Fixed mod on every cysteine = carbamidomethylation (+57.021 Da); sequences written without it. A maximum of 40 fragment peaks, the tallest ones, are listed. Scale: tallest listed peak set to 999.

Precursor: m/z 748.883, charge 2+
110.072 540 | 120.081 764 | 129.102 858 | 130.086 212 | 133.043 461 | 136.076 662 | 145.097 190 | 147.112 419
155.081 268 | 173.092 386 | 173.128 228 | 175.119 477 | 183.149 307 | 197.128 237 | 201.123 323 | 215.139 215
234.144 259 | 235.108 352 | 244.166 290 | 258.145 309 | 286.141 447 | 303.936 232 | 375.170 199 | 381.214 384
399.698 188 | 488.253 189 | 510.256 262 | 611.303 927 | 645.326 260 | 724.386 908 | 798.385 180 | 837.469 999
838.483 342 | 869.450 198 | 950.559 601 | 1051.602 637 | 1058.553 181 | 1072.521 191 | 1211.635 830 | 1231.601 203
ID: DGICTLLITEFSK
Estimated confidence: 99%
Molecular formula: C66H109N15O22S
Calculated monoisotopic mass: 1495.7592 Da
Matched intensity: 65%
Cleavages seen: 10 of 12
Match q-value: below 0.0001
Protein's organism: Mus musculus
Precursor neutral mass: 1495.751 Da
Fragment matches: 120.081 imm. F; 129.102 y1-H2O; 130.086 y1-NH3; 133.043 imm. C(cam); 147.112 y1; 197.128 int TL-H2O; 215.139 int TL; 234.144 y2; 235.108 int FS; 258.145 a3; 286.141 b3; 375.170 int ICT; 381.214 y3; 488.253 int ICTL; 510.256 y4; 611.303 y5; 724.386 y6; 837.469 y7; 950.559 y8; 1051.602 y9; 1211.635 y10

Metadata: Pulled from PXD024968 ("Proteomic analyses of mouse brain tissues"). The origin of the sample is Mus musculus. Digestion was done with trypsin. Which instrument and fragmentation? Q Exactive HF and HCD.